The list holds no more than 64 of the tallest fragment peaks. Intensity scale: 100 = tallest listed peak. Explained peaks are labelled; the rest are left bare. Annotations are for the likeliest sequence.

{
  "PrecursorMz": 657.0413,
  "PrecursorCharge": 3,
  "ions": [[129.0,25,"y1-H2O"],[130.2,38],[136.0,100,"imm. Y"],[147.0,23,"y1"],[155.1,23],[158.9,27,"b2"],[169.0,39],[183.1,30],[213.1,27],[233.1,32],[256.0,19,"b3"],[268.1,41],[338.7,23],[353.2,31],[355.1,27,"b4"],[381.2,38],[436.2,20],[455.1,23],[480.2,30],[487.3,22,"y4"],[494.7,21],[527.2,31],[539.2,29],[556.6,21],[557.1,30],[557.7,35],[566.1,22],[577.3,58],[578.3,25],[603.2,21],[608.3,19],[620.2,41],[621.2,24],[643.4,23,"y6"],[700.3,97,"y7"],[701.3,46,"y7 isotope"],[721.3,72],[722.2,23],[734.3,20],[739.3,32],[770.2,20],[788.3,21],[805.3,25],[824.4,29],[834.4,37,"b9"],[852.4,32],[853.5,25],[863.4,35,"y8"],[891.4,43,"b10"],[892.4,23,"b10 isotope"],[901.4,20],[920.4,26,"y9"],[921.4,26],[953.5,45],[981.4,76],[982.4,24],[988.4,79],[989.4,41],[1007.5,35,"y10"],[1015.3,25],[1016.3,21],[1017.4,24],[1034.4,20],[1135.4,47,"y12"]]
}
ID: SAPVPIGIVGASGYGGVQLVK
Probability: 99%
Modifications: none
Calculated monoisotopic mass: 1968.1044 Da
Error: -1.2 ppm
Cleavages seen: 12 of 20
Protein's organism: Trichodesmium erythraeum
Order not shown by the fragments: S1-A2, P5-V9, G16-V17, Q18-V20

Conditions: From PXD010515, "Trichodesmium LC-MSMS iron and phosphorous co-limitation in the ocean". The sample was prepared from Trichodesmium erythraeum IMS101. Experimental condition: strain: IMS101. The digest was prepared with trypsin. Measured on Orbitrap Fusion. Expect fragment mass errors of up to 0.5 m/z.